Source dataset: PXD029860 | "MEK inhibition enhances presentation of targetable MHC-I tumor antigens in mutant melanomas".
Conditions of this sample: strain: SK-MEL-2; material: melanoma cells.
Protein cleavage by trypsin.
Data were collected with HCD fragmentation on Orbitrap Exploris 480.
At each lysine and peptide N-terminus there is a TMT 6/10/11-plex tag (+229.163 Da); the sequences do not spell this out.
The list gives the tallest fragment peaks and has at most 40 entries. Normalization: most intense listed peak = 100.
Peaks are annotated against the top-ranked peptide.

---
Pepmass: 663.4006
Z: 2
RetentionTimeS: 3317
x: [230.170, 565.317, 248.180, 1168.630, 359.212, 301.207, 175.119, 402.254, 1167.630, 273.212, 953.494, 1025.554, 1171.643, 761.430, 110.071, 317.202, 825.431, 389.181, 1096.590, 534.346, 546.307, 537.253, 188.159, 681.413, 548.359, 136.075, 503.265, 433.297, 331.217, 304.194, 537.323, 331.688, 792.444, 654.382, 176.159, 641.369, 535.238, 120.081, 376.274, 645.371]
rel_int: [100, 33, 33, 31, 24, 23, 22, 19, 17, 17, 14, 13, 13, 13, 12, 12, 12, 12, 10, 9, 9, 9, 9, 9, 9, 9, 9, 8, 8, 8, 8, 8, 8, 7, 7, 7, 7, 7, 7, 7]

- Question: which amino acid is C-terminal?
  K (lysine).

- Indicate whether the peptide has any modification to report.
  No, nothing to report.

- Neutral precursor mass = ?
  Subtract 1.00728 from the m/z and multiply the result by 2: 1324.787 Da.

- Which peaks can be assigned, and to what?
  376.274  y1
433.297  y2
534.346  y3
681.413  y4
301.207  b1
402.254  b2
546.307  b4
645.371  b5
792.444  b6
273.212  a1
654.382  precursor-H2O++
120.081  imm. F
230.170  intact tag

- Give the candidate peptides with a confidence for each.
  ATGSVFTGK
Confidence in the match: 0.90

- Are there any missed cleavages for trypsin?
  None.

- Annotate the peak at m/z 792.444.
  The peak at m/z 792.444 is the ion b6, which here means the first 6 residues (ATGSVF), charge 1+.

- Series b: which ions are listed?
  b1, b2, b4, b5 and b6.

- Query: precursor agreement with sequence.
  Calculation gives m/z 663.3951, hence an error of +8.3 ppm.